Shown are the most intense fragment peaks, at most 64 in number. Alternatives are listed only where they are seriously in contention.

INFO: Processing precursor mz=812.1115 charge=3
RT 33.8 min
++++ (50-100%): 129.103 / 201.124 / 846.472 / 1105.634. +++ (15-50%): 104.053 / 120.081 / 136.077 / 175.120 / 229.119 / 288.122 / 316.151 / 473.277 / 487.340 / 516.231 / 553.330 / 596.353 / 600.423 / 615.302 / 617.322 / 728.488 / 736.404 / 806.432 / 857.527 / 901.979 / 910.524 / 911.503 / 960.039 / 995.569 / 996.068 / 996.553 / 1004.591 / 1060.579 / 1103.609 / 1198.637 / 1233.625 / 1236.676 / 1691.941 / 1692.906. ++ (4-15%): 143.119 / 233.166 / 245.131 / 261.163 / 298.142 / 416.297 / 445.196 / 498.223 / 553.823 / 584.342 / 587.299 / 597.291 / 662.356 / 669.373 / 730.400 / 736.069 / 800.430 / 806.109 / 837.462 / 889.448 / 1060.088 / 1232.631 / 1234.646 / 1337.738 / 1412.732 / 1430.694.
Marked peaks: {"y1 +R": 175.120, "y3 +LK": 416.297, "y4 +A": 487.340, "y5 +L": 600.423, "y6 +Q": 728.488, "y7 +E": 857.527, "y8 +F": 1004.591, "y9 +T": 1105.634, "y9(2+)": 553.330, "y10 +M": 1236.676, "y11 +T": 1337.738, "y11(2+)": 669.373, "y15": 1691.941, "y15(2+)": 846.472, "y16(2+) +K": 910.524, "y17(2+) +V": 960.039, "y18(2+) +A": 995.569, "y19(2+) +E": 1060.088, "y20(2+) +S": 1103.609, "y20(3+)": 736.069, "b2 +DL": 229.119, "b3 +S": 316.151, "b4 +E": 445.196, "b5 +A": 516.231, "b6 +V": 615.302, "b10": 996.553, "b12 +TT": 1198.637, "b14 +MT": 1430.694, "y15-H2O(2+)": 837.462, "y16-NH3(2+)": 901.979, "b3-H2O": 298.142, "b5-H2O": 498.223, "b6-H2O": 597.291, "b14-H2O": 1412.732, "a2": 201.124, "prec-H2O(3+)": 806.109, "prec-NH3(3+)": 806.432, "int. SEA": 288.122, "immonium M": 104.053, "immonium F": 120.081, "y18(2+) 13C": 996.068}
Putative peptide: DLSEAVKPGVTTMTFEQLALKR - 0.99
Chemical formula: C107H180N28O34S
Theoretical neutral mass: 2433.2937 Da
Precursor mass error: +7.8 ppm
Backbone bonds with an ion: 17 of 21
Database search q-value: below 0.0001
Protein match: Methionine aminopeptidase (map, A0A4V0YR36)
Location: 31-52

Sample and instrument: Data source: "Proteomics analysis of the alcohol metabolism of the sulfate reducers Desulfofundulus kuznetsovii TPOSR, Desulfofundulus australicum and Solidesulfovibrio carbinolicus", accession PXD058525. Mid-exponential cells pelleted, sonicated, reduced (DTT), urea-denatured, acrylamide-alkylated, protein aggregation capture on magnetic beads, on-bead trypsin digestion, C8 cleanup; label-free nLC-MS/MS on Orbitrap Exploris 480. Sample details: material: cells; genotype: wild type; treatment: electron donor: methanol; dose: 20 mM; medium: sulfate basal medium with cobalt and vitamin B12; time: mid-exponential phase. The protease here was trypsin. Acquired on Orbitrap Exploris 480 with HCD.